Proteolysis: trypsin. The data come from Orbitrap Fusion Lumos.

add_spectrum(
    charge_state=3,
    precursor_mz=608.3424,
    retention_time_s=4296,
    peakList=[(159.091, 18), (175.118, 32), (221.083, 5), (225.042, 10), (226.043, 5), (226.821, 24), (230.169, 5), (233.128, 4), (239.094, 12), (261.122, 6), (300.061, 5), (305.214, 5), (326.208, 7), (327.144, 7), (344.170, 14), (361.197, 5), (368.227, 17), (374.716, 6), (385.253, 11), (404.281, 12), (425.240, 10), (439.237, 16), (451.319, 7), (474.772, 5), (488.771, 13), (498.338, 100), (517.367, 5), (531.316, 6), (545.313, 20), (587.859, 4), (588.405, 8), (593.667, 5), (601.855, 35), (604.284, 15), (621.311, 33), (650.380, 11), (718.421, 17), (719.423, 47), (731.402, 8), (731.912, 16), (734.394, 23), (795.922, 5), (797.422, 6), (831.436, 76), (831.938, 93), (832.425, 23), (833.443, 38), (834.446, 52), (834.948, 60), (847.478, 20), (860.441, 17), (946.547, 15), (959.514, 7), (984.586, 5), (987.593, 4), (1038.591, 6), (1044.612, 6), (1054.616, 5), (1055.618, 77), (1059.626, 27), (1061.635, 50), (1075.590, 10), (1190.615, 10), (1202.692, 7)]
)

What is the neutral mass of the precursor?
1822.005 Da, found by subtracting 1.00728 from the m/z and multiplying the difference by 3.

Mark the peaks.
b8^2+ 601.855
y4 621.311
y1 175.118
y5 734.394
b7^2+ 545.313
y6 847.478
imm W 159.091
b5-NH3 860.441
b5^2+ 439.237
b10^2+ 731.912
y4-NH3 604.284
y7 946.547
y2-NH3 344.170
b6^2+ 488.771
b9^2+ 650.380
y9 1190.615
y8 1075.590
b4-NH3 731.402
b8 1202.692
b6-NH3 959.514
b4^2+ 374.716
intact tag 305.214
y2 361.197

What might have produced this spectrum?
1. [+304.2071]-TARDEVILPYWR, 99%

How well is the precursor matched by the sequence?
The computed m/z is 608.3427; the error is therefore -0.5 ppm.